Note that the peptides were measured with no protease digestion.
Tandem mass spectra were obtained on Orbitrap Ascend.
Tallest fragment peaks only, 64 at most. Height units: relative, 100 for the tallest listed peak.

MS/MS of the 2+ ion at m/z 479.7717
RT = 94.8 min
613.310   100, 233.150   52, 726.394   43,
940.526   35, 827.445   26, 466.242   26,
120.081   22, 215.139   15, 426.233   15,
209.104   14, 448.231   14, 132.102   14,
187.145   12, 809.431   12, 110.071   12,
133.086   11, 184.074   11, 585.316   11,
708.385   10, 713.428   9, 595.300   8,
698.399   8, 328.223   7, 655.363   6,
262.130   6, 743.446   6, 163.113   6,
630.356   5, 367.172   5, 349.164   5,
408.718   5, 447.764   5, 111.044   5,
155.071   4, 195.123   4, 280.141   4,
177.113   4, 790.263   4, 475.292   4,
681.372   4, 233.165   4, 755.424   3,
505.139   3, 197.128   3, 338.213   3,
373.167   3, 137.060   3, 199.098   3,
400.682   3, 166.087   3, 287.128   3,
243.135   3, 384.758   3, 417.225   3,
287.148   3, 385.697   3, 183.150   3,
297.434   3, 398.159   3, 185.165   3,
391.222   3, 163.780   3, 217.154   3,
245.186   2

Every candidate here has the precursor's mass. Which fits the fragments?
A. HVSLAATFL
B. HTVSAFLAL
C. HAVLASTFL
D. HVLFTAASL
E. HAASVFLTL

Answer: E

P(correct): 0.99
Fragment ions: 110.07 -> H immonium; 120.08 -> F immonium; 132.10 -> y1; 209.10 -> b2; 215.14 -> y2-18; 233.15 -> y2; 262.13 -> b3-18; 280.14 -> b3; 328.22 -> y3-18; 349.16 -> b4-18; 367.17 -> b4; 448.23 -> b5-18; 466.24 -> b5; 475.29 -> y4-18; 585.32 -> a6; 595.30 -> b6-18; 613.31 -> b6; 698.40 -> a7; 708.39 -> b7-18; 726.39 -> b7; 809.43 -> b8-18; 827.45 -> b8